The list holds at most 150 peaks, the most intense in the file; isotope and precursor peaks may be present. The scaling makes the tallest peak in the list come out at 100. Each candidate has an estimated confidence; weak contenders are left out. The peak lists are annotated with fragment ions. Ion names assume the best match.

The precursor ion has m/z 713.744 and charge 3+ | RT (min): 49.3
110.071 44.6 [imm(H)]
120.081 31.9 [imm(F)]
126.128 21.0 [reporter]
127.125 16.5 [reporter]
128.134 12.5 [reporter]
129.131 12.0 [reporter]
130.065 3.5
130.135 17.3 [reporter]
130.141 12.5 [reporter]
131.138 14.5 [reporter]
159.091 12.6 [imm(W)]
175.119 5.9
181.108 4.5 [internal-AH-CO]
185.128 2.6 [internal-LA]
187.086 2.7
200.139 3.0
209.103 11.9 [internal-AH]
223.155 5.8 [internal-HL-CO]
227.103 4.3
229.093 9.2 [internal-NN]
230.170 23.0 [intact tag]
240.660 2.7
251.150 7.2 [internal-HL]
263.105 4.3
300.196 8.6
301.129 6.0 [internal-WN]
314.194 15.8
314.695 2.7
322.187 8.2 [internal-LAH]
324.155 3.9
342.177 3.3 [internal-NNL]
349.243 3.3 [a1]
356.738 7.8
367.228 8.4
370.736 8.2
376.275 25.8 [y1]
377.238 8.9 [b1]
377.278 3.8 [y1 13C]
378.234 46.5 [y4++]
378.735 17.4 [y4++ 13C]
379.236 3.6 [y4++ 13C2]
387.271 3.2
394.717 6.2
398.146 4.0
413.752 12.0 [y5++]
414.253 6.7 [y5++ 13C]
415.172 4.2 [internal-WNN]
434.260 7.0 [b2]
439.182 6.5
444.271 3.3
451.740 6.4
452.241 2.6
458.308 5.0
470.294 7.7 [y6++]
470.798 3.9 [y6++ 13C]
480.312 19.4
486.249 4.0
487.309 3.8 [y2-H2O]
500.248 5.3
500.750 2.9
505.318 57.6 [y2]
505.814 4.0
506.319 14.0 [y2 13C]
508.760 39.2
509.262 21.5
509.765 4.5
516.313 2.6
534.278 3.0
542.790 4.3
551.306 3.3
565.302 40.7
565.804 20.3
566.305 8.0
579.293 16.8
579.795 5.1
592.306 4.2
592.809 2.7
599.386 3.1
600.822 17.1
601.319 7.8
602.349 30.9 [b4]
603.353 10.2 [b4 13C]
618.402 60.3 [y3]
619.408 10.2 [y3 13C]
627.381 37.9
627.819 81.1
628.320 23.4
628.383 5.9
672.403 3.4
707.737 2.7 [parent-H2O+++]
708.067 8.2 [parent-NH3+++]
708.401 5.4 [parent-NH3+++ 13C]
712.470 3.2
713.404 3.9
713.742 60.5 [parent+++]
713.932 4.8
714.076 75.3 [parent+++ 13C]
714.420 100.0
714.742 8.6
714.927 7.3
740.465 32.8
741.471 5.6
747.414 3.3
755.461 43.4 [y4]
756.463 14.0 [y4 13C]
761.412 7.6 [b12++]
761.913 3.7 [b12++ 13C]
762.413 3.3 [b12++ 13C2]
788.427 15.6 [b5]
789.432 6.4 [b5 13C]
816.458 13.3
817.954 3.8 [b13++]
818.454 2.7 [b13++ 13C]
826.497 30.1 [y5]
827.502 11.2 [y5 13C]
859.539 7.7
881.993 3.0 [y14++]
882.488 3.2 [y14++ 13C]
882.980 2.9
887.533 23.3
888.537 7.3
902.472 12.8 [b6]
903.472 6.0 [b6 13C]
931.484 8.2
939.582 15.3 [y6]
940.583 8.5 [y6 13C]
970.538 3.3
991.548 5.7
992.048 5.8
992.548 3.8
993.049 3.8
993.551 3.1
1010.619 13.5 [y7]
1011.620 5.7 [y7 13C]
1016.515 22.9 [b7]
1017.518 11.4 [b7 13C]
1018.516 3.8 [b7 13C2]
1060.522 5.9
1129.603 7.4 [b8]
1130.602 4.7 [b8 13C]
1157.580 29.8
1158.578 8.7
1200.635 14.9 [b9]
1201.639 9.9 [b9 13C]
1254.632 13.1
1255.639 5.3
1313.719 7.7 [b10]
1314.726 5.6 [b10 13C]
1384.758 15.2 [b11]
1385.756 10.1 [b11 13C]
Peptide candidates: {"(tmt)-FGPAWNNLALAHLEK(tmt)": 0.99}
Modifications: a TMT 6/10/11-plex tag on the N-terminus and a TMT 6/10/11-plex tag on K15; Elemental formula: C95[13C]8H157N23[15N]2O24; Theoretical neutral mass: 2138.2042 Da; Share of listed intensity explained: 57%; Cleavages seen: 13 of 14; Protein: Tetratricopeptide repeat protein (DQK91_19610, A0A6P1ZFD9); Protein's organism: Oceanidesulfovibrio marinus; Precursor neutral mass: 2138.210 Da; Order not fixed by the main ion series: P3-A4

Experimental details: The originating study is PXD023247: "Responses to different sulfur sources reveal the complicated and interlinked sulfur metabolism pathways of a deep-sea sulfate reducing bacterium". The sample derives from Oceanidesulfovibrio marinus. Peptides were produced with trypsin as the protease. Fragmentation was carried out by HCD, with Q Exactive Plus as the instrument.